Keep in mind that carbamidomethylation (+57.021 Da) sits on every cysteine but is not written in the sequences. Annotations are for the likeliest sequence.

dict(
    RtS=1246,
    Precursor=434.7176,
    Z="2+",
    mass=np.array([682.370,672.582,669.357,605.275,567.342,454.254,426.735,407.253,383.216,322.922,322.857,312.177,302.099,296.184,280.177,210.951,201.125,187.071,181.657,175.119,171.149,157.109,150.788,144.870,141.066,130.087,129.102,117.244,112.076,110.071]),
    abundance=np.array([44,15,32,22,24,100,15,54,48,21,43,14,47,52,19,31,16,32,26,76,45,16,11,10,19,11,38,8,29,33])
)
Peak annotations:
y(1)+: 175.119
y(2)+: 312.177
y(3)+: 383.216
y(4)+: 454.254
y(5)+: 567.342
y(6)+: 682.370
b(2)+: 187.071
b(3)+: 302.099
y(1)-H2O+: 157.109
immonium H: 110.071
Rank 1: ADDLAAHR (99%)
PTMs: none; Cleavages seen: 6 of 7; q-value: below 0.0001; Source protein: Glutathione hydrolase proenzyme (ggtA, I6X9S5); Position in protein: 214-221; Organism: Mycobacterium tuberculosis; Precursor neutral mass: 867.421 Da

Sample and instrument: Derived from Mycobacterium tuberculosis H37Rv. Peptides were generated by digestion with trypsin. Note that the instrument was Orbitrap Eclipse.